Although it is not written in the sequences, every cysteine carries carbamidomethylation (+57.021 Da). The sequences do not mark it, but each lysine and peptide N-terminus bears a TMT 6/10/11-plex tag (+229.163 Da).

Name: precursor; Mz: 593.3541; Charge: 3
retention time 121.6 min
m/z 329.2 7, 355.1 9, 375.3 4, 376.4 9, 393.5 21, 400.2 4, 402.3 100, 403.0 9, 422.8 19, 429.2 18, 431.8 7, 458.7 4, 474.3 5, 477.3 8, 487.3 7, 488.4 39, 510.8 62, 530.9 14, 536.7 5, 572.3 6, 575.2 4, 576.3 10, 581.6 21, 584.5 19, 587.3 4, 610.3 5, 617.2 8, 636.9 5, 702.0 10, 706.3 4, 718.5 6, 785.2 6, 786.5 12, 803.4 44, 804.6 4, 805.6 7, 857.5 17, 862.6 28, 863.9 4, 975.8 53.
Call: TLFITGLPNDTK
Estimated confidence: 99%
Matched intensity: 55% | Bonds covered: 6 of 11 | Protein: RNA-binding protein with multiple splicing 2 (PAPYR_6938, A0ABQ8UIN8) | Protein positions: 31-42 | Organism: Paratrimastix pyriformis | Observed mass: 1777.040 Da
Assignments: 376.4 [y1]; 402.3 [y5++]; 422.8 [b6-H2O++]; 431.8 [b6++]; 477.3 [y2]; 487.3 [y7++]; 488.4 [b7++]; 702.0 [b11++]; 706.3 [y4]; 786.5 [y5-NH3]; 803.4 [y5]; 805.6 [b5]; 862.6 [b6]; 975.8 [b7]

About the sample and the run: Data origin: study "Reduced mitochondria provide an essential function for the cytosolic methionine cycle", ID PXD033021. Sample source (organism): Paratrimastix pyriformis. Recorded for this sample: material: cells; tmt channels: differential centrifugation subcellular fractions (LOPIT). Peptides were produced with trypsin as the protease. For these measurements the instrument was Orbitrap Fusion and fragmentation was done by CID. Expect fragment mass errors of up to 0.5 m/z.